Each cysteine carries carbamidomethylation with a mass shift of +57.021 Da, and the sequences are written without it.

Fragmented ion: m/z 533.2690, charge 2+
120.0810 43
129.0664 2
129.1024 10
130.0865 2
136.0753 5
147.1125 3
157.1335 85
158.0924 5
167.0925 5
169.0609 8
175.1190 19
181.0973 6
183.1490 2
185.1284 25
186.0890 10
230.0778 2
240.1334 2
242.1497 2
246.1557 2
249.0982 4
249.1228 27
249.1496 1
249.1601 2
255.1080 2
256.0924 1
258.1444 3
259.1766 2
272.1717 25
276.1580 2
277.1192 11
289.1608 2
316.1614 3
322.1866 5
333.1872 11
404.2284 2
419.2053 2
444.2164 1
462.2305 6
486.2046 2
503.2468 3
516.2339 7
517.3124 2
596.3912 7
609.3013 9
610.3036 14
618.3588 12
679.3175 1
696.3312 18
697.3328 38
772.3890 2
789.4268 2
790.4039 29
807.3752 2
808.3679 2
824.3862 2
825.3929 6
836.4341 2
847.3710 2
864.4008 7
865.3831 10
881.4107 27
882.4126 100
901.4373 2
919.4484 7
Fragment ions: 175.1190 y1 +R | 246.1557 y2 +A | 333.1872 y3 +S | 462.2305 y4 +E | 609.3013 y5 +F | 696.3312 y6 +S | 824.3862 y7 +Q | 881.4107 y8 +G | 185.1284 b2 +AI | 242.1497 b3 +G | 158.0924 y1-NH3 | 316.1614 y3-NH3 | 444.2164 y4-H2O | 157.1335 a2 | 186.0890 int. GQ | 249.1228 int. FE-CO | 277.1192 int. FE | 120.0810 Imm-F
Assignment: AIGQSFESAR
Certainty: secure
Modifications: none | Chemical formula: C45H72N14O16 | Calculated mass: 1064.5251 Da | Precursor mass error: -1.5 ppm | Residues whose order the peaks leave open: A1-I2

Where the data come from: The sample was digested using trypsin. Fragmentation by HCD; spectra measured on Q Exactive Plus.